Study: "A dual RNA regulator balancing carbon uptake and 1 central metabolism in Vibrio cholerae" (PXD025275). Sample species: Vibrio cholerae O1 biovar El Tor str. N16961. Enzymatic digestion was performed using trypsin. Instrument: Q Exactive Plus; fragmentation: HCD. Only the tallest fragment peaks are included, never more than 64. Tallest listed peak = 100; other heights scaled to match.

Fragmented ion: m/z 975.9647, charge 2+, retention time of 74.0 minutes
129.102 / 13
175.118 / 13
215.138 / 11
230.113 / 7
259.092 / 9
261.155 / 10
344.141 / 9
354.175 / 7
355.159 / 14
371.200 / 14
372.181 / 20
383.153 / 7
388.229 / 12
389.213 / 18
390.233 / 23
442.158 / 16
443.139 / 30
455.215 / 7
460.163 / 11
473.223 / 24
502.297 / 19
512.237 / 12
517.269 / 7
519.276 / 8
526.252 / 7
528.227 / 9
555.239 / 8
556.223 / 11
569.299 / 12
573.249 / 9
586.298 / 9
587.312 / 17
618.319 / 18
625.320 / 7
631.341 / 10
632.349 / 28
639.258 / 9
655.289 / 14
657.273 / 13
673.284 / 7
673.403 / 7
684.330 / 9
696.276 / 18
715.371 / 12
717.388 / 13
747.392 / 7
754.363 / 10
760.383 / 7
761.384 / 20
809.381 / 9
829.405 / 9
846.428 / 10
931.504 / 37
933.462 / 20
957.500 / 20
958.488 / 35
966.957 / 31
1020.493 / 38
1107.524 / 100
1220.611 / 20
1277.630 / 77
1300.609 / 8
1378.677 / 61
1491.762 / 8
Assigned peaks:
y1 175.118
y4 388.229
y5 517.269
y6 618.319
y7 717.388
y8 846.428
y9 933.462
y10 1020.493
y11 1107.524
y12 1220.611
y13 1277.630
y14 1378.677
y15 1491.762
b2 230.113
b4 460.163
b5 573.249
y4-17 371.200
y8-17 829.405
b4-18 442.158
b4-17 443.139
b5-18 555.239
b5-17 556.223
b6-17 657.273
prec-18(2+) 966.957
int LT 215.138
int DDL 344.141
Proposed peptide: QTDDLTGLSSSEVTEAAAR
Probability correct: 0.99
Monoisotopic mass: 1949.9178 Da | Precursor error: -1.5 ppm | Matched intensity: 53% | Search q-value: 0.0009 | Source protein: DNA-directed RNA polymerase subunit beta' (rpoC, Q9KV29) | Residues: 1049-1067 | Taxon: Vibrio cholerae | Measured neutral mass: 1949.915 Da | Order not shown by the fragments: Q1-T2